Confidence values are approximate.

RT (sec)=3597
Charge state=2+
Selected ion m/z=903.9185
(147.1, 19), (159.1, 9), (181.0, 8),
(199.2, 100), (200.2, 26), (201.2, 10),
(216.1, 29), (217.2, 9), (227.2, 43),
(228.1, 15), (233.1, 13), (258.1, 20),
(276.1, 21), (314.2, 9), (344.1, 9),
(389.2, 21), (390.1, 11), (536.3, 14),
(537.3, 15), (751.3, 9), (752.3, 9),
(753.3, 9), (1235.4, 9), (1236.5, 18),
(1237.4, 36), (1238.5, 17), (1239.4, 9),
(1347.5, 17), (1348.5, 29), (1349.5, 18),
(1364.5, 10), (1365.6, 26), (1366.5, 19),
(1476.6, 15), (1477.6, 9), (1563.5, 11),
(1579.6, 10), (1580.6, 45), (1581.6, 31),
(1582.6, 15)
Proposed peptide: LLSQQCSYMGGCFLEK
Reliability: 0.99
Molecular formula: C78H123N19O24S3 | Bond coverage: 9 of 15 | Protein: Sarcalumenin (SRL, Q86TD4) | Species: Homo sapiens | Observed mass: 1805.822 Da | Residues whose order the peaks leave open: C6-M9, G10-C12
Fragment assignments:
y1: 147.1
y2: 276.1
y3: 389.2
y4: 536.3
y7: 753.3
y11: 1237.4
y12: 1365.6
y14: 1580.6
b2: 227.2
b3: 314.2
y2-H2O: 258.1
y12-H2O: 1347.5
y12-NH3: 1348.5
y13-NH3: 1476.6
y14-NH3: 1563.5
a2: 199.2
y11 iso1: 1238.5
y12-NH3 iso1: 1349.5
y12 iso1: 1366.5
y13-NH3 iso1: 1477.6
y14 iso1: 1581.6

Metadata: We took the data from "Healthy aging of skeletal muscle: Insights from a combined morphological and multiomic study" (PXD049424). Species: Homo sapiens. Experimental condition: material: skeletal muscle biopsy; clinical group: healthy (no neuromuscular disorder); extract: whole tissue protein lysate, tryptic digest. Digested with trypsin. Which instrument and fragmentation? Orbitrap Fusion Lumos and HCD. MS2 resolution: low (0.5 m/z tolerance).